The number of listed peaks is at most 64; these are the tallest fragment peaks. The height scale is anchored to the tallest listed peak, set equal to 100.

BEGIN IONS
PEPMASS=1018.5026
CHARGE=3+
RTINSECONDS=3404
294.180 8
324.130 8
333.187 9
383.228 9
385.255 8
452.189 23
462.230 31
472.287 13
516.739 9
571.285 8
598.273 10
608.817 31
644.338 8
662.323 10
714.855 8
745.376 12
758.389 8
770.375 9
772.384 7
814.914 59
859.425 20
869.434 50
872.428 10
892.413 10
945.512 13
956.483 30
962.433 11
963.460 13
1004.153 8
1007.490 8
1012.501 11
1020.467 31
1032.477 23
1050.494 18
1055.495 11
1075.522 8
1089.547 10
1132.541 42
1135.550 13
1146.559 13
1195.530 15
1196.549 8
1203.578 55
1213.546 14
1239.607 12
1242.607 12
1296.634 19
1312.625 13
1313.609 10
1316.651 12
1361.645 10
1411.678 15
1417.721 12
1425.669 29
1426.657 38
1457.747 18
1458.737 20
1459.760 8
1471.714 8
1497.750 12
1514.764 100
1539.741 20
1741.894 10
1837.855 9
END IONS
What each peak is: 385.255 -> y3 +PLR, 472.287 -> y4 +S, 644.338 -> y5 +D(cam), 745.376 -> y6 +T, 859.425 -> y7 +N, 1132.541 -> y9 +LC(cam), 1203.578 -> y10 +A, 1316.651 -> y11 +I, 1417.721 -> y12 +T, 1514.764 -> y13 +P, 1741.894 -> y15 +NL, 956.483 -> y25+++, 324.130 -> b3 +ADH, 452.189 -> b4 +Q, 662.323 -> b6 +PL, 892.413 -> b8 +TE, 963.460 -> b9 +A, 1050.494 -> b10 +S, 1213.546 -> b11 +Y, 1312.625 -> b12 +V, 1426.657 -> b13 +N, 1539.741 -> b14 +L, 770.375 -> b14++, 869.434 -> b16++ +PT, 1497.750 -> y13-NH3, 1032.477 -> b10-H2O, 516.739 -> b10-H2O++, 1195.530 -> b11-H2O, 598.273 -> b11-H2O++, 1146.559 -> b21-NH3++, 1012.501 -> precursor-H2O+++, 383.228 -> internal PTIA
Matches:
  ADHQPLTEASYVNLPTIALC(cam)NTD(cam)SPLR, probability 90%
Modified residues: carbamidomethylation on C20 and carbamidomethylation on D23
Calculated monoisotopic mass: 3052.4924 Da
Precursor error: -2.1 ppm
Explained intensity: 58%
Cleavages seen: 20 of 26
Measured neutral mass: 3052.486 Da

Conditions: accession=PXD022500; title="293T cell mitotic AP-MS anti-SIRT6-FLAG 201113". organism=Homo sapiens. Conditions of this sample: strain: HEK293T; material: cells; treatment: paclitaxel (mitotic arrest); time: mitosis; medium: DMEM with 10% fetal bovine serum; extract: anti-FLAG immunoprecipitation, in-gel digest. Digestion enzyme: trypsin. Instrument and fragmentation method: Q Exactive HF, HCD.